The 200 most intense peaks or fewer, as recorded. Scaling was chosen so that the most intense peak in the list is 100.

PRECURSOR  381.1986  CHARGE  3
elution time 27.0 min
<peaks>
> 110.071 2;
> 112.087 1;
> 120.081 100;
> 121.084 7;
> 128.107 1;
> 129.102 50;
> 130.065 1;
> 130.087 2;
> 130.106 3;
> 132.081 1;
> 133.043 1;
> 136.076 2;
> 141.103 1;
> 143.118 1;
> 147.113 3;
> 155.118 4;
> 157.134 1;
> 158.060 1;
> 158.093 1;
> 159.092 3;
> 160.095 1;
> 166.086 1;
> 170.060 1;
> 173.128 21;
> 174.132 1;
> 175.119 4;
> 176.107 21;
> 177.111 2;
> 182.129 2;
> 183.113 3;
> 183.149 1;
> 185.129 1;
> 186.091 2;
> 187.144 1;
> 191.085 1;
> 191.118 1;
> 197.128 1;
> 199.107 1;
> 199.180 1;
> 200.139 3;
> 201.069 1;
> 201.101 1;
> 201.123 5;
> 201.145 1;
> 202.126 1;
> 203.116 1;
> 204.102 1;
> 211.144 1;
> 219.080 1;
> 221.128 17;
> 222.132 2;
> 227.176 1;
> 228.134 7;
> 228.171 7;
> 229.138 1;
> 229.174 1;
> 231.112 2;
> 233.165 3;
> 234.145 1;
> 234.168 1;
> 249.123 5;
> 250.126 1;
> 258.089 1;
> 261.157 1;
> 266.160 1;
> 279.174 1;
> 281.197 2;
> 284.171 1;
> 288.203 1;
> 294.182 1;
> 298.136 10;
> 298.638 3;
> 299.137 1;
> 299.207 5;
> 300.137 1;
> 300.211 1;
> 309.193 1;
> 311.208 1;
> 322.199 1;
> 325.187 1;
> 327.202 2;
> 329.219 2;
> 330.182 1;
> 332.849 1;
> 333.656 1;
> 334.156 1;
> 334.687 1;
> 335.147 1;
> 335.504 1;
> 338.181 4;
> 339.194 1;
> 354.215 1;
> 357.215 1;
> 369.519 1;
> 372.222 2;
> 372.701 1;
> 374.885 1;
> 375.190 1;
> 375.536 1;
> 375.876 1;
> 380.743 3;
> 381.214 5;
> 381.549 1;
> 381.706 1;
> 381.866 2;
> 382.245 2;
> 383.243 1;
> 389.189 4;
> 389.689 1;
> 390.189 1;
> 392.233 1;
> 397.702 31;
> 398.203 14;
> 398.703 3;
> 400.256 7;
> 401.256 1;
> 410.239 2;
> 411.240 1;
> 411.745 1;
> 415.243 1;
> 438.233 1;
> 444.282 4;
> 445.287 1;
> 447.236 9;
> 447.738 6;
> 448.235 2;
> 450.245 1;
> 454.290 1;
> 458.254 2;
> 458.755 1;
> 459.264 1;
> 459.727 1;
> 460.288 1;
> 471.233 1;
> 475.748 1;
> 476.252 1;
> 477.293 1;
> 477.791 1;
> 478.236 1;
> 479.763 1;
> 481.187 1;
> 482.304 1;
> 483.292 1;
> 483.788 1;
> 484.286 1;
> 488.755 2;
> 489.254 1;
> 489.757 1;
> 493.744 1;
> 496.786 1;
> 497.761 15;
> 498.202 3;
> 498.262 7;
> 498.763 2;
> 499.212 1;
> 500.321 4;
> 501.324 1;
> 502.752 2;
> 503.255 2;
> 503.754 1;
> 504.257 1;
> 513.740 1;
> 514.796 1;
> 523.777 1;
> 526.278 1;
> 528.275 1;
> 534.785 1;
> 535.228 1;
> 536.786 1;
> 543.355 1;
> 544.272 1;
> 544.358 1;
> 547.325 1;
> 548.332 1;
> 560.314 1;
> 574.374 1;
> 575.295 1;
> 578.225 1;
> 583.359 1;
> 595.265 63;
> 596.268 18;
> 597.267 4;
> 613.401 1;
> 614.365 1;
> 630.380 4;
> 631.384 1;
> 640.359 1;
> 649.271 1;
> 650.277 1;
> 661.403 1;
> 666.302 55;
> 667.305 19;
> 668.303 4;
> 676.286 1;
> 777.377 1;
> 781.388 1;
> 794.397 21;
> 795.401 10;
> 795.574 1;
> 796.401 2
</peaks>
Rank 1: FTVKAPC[+57.0215]YR, 0.99
PTMs: carbamidomethylation on C7; Elemental formula: C52H80N14O13S; Precursor mass error: -0.9 ppm; Backbone bonds with an ion: 7 of 8; Neutral mass: 1140.574 Da
Annotated peaks:
120.081: Imm-F
595.265: y(4)
666.302: y(5)
397.702: y(6)²⁺
794.397: y(6)
173.128: int. TV-CO
667.305: y(5) M+1
596.268: y(4) M+1
221.128: a(2)
497.761: y(8)²⁺
398.203: y(6)²⁺ M+1
298.136: y(4)²⁺
795.401: y(6) M+1
447.236: y(7)²⁺
400.256: int. TVKA
121.084: Imm-F M+1
228.171: int. VK
498.262: y(8)²⁺ M+1
447.738: y(7)²⁺ M+1
201.123: int. TV
249.123: b(2)
299.207: int. VKA
668.303: y(5) M+2
338.181: y(2)
597.267: y(4) M+2
175.119: y(1)
389.189: y(6)-NH3²⁺
398.703: y(6)²⁺ M+2
298.638: y(4)²⁺ M+1
183.113: int. TV-H2O
200.139: int. KA
222.132: a(2) M+1
498.763: y(8)²⁺ M+2
136.076: Imm-Y
448.235: y(7)²⁺ M+2
231.112: b(2)-H2O
796.401: y(6) M+2
329.219: int. TVK
488.755: y(8)-H2O²⁺
174.132: int. TV-CO M+1
547.325: b(5)
389.689: y(6)-NH3²⁺ M+1
333.656: y(5)²⁺
649.271: y(5)-NH3
401.256: int. TVKA M+1
489.254: y(8)-H2O²⁺ M+1
258.089: int. PC[+57.0215]
250.126: b(2) M+1
229.174: int. VK M+1
330.182: b(3)-H2O
481.187: y(3)-NH3
299.137: y(4)²⁺ M+2
334.156: y(5)²⁺ M+1
300.211: int. VKA M+1
548.332: b(5) M+1
158.093: y(1)-NH3
390.189: y(6)-NH3²⁺ M+2
133.043: Imm-C(cam)
489.757: y(8)-H2O²⁺ M+2
311.208: int. TVK-H2O
777.377: y(6)-NH3
202.126: int. TV M+1
112.087: Imm-R-NH3
459.264: b(4)-NH3
650.277: y(5)-NH3 M+1

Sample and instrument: The peptide ions were fragmented by HCD. Origin: chemical peptide synthesis.